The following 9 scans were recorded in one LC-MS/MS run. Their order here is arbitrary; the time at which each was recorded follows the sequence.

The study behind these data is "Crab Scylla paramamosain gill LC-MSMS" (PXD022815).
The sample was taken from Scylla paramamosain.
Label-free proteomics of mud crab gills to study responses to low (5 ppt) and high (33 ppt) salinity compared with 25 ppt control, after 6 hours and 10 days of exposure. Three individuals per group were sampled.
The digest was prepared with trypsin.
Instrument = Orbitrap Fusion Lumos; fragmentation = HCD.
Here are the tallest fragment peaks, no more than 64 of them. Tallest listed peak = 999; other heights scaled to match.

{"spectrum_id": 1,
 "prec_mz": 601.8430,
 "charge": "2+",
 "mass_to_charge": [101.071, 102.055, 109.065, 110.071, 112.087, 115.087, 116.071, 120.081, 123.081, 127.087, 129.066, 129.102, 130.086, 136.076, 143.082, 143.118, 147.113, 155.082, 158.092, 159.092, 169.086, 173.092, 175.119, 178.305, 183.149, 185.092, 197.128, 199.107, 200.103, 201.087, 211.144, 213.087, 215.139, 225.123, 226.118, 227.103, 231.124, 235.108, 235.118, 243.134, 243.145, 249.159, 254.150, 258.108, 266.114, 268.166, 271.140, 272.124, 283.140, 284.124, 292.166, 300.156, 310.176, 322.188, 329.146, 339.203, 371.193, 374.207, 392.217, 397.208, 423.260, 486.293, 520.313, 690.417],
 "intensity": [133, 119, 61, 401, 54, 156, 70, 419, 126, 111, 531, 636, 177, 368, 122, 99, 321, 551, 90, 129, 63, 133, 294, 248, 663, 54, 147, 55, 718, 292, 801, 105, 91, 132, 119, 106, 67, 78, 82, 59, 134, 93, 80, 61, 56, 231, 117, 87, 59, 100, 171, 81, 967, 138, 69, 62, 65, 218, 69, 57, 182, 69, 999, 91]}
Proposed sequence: AGAAELGIPLYK
Probability: 99%
Fragment matches:
a2	101.07
imm(E)	102.06
b2	129.07
y1-H2O	129.10
y1-NH3	130.09
imm(Y)	136.08
y1	147.11
b3	200.10
a4	243.15
GIP internal	268.17
b4	271.14
AAE internal	272.12
y2-H2O	292.17
ELG internal	300.16
y2	310.18
GAAE internal	329.15
AELG internal	371.19
PLY internal	374.21
y3	423.26
y4	520.31
y6	690.42
Eluted at 46.6 min

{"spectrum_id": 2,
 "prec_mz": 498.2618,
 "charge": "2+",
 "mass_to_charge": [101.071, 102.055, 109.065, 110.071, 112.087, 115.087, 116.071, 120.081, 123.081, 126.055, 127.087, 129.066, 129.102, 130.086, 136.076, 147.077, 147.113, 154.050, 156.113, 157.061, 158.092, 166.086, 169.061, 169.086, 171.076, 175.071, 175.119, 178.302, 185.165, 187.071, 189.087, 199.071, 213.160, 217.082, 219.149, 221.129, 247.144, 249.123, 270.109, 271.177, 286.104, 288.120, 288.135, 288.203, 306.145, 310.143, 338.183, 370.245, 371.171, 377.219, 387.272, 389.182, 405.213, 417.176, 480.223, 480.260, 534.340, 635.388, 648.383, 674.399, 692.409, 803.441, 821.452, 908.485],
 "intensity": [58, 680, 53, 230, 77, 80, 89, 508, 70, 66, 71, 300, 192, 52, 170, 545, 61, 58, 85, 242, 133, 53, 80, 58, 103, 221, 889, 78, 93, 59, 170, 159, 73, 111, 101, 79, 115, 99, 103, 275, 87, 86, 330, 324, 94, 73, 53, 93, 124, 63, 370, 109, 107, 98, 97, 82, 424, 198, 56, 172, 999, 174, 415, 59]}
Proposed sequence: SSEGTFVIR
Probability: 99%
Fragment matches:
imm(E)	102.06
imm(R-NH3)	112.09
imm(F)	120.08
a2	147.08
b2-H2O	157.06
y1-NH3	158.09
EG-H2O internal	169.06
b2	175.07
y1	175.12
VI-CO internal	185.17
EG internal	187.07
SE-CO internal	189.09
SE-H2O internal	199.07
VI internal	213.16
SE internal	217.08
FV-CO internal	219.15
TF-CO internal	221.13
FV internal	247.14
TF internal	249.12
EGT-H2O internal	270.11
y2-NH3	271.18
b3-H2O	286.10
EGT internal	288.12
GTF-H2O internal	288.14
y2	288.20
GTF internal	306.15
y3-NH3	370.25
y3	387.27
GTFV internal	405.21
y4	534.34
y5	635.39
y6-H2O	674.40
y6	692.41
y7-H2O	803.44
y7	821.45
y8	908.49
Eluted at 27.1 min

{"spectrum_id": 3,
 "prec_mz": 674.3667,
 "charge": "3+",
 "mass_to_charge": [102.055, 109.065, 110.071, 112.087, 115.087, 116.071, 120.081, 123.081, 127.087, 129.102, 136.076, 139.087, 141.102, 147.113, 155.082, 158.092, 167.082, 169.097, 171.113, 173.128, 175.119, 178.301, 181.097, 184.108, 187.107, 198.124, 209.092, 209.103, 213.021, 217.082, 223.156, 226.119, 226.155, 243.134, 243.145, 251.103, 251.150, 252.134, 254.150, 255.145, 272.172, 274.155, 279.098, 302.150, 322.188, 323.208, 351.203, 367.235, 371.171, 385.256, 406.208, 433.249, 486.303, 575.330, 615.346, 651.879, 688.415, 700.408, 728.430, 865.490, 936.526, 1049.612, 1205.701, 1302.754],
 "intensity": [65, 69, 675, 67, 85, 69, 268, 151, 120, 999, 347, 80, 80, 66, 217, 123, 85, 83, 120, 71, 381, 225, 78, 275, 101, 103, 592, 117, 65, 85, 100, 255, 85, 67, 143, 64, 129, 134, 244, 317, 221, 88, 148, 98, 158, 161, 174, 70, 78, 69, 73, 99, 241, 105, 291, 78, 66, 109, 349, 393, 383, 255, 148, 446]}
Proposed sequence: NKYDTPPGVLAHLETLPR
Probability: 99%
Fragment matches:
imm(E)	102.06
imm(H)	110.07
imm(R-NH3)	112.09
PG-CO internal	127.09
imm(Y)	136.08
PG internal	155.08
y1-NH3	158.09
y1	175.12
AH internal	209.10
DT internal	217.08
HL-CO internal	223.16
b2-NH3	226.12
LE internal	243.13
b2	243.15
YD-CO internal	251.10
HL internal	251.15
PPG internal	252.13
PGV internal	254.15
y2-NH3	255.15
y2	272.17
YD internal	279.10
LAH internal	322.19
PPGV internal	351.20
PGVL internal	367.24
y3	385.26
b3	406.21
y7^2+	433.25
y4	486.30
PGVLAH internal	575.33
y5	615.35
y12^2+	651.88
y13^2+	700.41
y6	728.43
y7	865.49
y8	936.53
y9	1049.61
y11	1205.70
y12	1302.75
Eluted at 44.3 min

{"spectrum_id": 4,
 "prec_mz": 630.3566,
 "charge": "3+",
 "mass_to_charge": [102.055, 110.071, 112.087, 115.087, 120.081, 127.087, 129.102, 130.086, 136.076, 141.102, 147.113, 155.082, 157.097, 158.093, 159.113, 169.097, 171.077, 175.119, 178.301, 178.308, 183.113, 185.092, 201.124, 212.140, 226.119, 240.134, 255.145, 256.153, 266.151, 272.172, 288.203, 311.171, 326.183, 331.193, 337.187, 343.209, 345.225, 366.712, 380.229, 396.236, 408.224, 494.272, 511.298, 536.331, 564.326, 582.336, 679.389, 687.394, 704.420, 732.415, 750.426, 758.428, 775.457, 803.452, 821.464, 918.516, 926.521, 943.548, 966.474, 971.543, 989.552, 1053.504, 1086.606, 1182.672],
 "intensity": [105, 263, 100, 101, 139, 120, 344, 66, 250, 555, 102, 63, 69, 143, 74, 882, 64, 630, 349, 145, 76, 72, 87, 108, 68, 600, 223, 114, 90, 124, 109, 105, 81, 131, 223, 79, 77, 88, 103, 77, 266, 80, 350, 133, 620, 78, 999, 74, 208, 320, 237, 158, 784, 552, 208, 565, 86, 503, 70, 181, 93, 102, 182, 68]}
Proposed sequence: RPAAPAPAAPAPAAPAPAAPR
Probability: 99%
Fragment matches:
imm(R-NH3)	112.09
PA-CO internal	141.10
y1-NH3	158.09
PA internal	169.10
y1	175.12
PAA internal	240.13
y2-NH3	255.15
y5^2+	256.15
PAP internal	266.15
y2	272.17
AAPA internal	311.17
y3-NH3	326.18
b7^2+	331.19
PAAP internal	337.19
y3	343.21
b8^2+	366.71
b4	396.24
PAAPA internal	408.22
y5-NH3	494.27
y5	511.30
a6	536.33
b6	564.33
y6	582.34
y7	679.39
a8	704.42
b8	732.42
y8	750.43
a9	775.46
b9	803.45
y9	821.46
y10	918.52
a11	943.55
b11	971.54
y11	989.55
y12	1086.61
Eluted at 25.0 min

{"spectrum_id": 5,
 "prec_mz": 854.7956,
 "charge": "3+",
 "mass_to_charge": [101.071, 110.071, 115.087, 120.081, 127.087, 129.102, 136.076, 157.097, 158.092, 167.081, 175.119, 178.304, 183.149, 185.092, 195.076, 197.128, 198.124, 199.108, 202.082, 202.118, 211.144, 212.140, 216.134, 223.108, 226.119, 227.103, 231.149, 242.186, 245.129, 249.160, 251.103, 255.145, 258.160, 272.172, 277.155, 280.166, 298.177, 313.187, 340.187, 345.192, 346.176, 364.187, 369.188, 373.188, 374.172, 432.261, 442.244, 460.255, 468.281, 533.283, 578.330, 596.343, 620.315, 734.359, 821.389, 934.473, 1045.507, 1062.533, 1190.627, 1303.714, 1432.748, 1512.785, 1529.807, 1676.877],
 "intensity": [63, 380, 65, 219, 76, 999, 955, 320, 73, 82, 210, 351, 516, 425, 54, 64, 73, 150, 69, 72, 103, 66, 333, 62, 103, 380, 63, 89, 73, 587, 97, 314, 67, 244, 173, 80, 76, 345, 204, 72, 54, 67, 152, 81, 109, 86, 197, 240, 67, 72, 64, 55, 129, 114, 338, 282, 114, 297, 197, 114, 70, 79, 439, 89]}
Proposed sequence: IYSPIPSKFPELKQLSNSFNPR
Probability: 99%
Fragment matches:
imm(Q)	101.07
imm(F)	120.08
imm(Y)	136.08
SP-CO internal	157.10
y1-NH3	158.09
SP-H2O internal	167.08
y1	175.12
PI-CO internal	183.15
SP internal	185.09
SK-H2O internal	198.12
PE-CO internal	199.11
SN internal	202.08
PI internal	211.14
SK internal	216.13
YS-CO internal	223.11
PE internal	227.10
LK internal	242.19
FP internal	245.13
a2	249.16
YS internal	251.10
y2-NH3	255.15
y2	272.17
b2	277.16
SPI-H2O internal	280.17
SPI internal	298.18
PSK internal	313.19
PEL internal	340.19
b3-H2O	346.18
b3	364.19
y3-NH3	369.19
FPE internal	374.17
PSKF internal	460.26
PELK internal	468.28
y4	533.28
PELKQ internal	596.34
y5	620.32
y6	734.36
y7	821.39
y8	934.47
y9-NH3	1045.51
y9	1062.53
y10	1190.63
y11	1303.71
y12	1432.75
y13-NH3	1512.79
y13	1529.81
y14	1676.88
Eluted at 54.9 min

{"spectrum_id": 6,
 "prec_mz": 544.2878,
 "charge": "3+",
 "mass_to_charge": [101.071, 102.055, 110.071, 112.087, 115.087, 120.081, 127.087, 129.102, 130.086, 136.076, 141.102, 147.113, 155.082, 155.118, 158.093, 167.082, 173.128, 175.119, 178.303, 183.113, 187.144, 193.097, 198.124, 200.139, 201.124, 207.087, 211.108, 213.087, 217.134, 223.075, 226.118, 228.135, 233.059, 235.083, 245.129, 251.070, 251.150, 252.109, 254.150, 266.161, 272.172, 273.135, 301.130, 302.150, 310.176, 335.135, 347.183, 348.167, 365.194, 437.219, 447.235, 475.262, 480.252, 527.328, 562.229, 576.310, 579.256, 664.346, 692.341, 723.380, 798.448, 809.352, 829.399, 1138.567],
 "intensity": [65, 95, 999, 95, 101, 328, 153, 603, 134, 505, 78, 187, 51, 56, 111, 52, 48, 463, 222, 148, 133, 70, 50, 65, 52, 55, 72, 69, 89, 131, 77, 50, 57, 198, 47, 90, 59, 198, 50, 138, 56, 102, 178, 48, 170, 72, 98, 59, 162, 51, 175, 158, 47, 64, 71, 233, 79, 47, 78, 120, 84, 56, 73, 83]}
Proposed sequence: LNHKPFGYNIHYK
Probability: 99%
Fragment matches:
imm(H)	110.07
imm(F)	120.08
y1-H2O	129.10
y1-NH3	130.09
imm(Y)	136.08
y1	147.11
a2	200.14
b2-NH3	211.11
b2	228.14
PFG internal	302.15
y2	310.18
GYN internal	335.14
b3-H2O	347.18
b3-NH3	348.17
b3	365.19
y3	447.24
PFGYN internal	579.26
PFGYNI internal	692.34
y9	1138.57
Eluted at 18.5 min

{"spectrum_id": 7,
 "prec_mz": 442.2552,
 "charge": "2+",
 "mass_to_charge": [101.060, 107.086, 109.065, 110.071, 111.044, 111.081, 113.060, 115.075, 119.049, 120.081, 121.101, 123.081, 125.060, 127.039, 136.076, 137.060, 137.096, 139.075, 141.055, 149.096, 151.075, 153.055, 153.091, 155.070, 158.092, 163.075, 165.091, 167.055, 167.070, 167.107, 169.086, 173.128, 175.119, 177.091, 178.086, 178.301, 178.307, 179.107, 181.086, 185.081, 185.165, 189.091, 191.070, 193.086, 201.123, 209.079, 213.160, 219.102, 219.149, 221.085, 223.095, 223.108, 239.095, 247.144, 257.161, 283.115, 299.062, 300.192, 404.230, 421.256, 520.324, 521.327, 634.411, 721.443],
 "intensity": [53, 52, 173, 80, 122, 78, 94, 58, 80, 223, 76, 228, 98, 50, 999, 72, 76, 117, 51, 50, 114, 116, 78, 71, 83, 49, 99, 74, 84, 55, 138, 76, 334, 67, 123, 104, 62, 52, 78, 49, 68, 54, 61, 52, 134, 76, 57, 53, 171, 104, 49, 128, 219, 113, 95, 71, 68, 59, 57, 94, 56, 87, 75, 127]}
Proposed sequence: YSLVFVR
Probability: 95%
Fragment matches:
imm(F)	120.08
imm(Y)	136.08
y1-NH3	158.09
y1	175.12
a2	223.11
y2-NH3	257.16
SLV internal	300.19
y3-NH3	404.23
y3	421.26
y4	520.32
Eluted at 43.1 min

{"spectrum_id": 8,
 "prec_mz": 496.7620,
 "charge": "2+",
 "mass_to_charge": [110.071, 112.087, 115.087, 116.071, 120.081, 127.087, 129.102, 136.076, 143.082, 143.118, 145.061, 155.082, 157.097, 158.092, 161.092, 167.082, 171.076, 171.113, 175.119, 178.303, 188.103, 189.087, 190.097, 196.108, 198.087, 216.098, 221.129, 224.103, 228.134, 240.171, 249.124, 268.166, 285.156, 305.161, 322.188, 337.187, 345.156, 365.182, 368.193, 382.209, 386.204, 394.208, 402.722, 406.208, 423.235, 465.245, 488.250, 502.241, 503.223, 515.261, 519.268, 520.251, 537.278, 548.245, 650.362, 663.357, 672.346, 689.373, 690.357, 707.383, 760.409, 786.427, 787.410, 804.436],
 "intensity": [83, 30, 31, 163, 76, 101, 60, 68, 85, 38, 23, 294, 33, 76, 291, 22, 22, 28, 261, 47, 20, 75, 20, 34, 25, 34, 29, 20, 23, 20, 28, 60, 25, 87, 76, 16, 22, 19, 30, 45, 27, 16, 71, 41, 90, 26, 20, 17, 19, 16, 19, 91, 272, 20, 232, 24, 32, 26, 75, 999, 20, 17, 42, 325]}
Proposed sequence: TSPGLNTFR
Probability: 99%
Fragment matches:
imm(R-NH3)	112.09
imm(F)	120.08
PG-CO internal	127.09
GL-CO internal	143.12
PG internal	155.08
y1-NH3	158.09
a2	161.09
b2-H2O	171.08
GL internal	171.11
y1	175.12
NT-CO internal	188.10
b2	189.09
NT-H2O internal	198.09
NT internal	216.10
TF-CO internal	221.13
LN internal	228.13
TF internal	249.12
PGL internal	268.17
GLN internal	285.16
y2-NH3	305.16
y2	322.19
PGLN internal	382.21
GLNT internal	386.20
y7-NH3^2+	394.21
y7^2+	402.72
y3-NH3	406.21
y3	423.24
precursor-NH3^2+	488.25
y4-H2O	519.27
y4-NH3	520.25
y4	537.28
y5	650.36
y6-H2O	689.37
y6-NH3	690.36
y6	707.38
y7-H2O	786.43
y7-NH3	787.41
y7	804.44
Eluted at 24.8 min

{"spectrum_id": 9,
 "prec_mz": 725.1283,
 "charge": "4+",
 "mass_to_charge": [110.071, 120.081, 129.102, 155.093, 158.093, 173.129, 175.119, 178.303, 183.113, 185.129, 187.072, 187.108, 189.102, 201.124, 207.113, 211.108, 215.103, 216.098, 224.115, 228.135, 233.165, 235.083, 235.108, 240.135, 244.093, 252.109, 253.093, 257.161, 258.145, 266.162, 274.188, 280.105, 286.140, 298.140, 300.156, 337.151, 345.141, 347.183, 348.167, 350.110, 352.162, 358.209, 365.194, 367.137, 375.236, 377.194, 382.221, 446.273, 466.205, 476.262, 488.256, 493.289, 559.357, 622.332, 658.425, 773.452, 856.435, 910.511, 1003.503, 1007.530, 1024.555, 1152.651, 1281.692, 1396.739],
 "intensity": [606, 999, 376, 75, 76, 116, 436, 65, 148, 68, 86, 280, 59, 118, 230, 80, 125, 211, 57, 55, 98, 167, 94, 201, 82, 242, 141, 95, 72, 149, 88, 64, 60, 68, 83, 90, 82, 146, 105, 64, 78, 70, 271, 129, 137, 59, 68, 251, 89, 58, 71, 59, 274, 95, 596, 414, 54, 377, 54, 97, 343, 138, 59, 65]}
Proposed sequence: LNHKEFSFIADVTNEKNHDVLATVR
Probability: 99%
Fragment matches:
imm(H)	110.07
imm(F)	120.08
y1-NH3	158.09
VT-CO internal	173.13
y1	175.12
VT-H2O internal	183.11
IA internal	185.13
AD internal	187.07
DV-CO internal	187.11
VT internal	201.12
FS-CO internal	207.11
b2-NH3	211.11
DV internal	215.10
TN internal	216.10
NH-CO internal	224.12
b2	228.14
FS internal	235.11
KE-H2O internal	240.14
NE internal	244.09
NH internal	252.11
HD internal	253.09
y2-NH3	257.16
KE internal	258.15
HK internal	266.16
y2	274.19
ADV internal	286.14
IAD internal	300.16
TNE internal	345.14
b3-H2O	347.18
b3-NH3	348.17
HDV internal	352.16
y3-NH3	358.21
b3	365.19
NHD internal	367.14
y3	375.24
y4	446.27
NHDV internal	466.21
b4-NH3	476.26
b4	493.29
y5	559.36
b5	622.33
y6	658.43
y7	773.45
b7	856.44
y8	910.51
b8	1003.50
y9-NH3	1007.53
y9	1024.56
y10	1152.65
y11	1281.69
Eluted at 43.0 min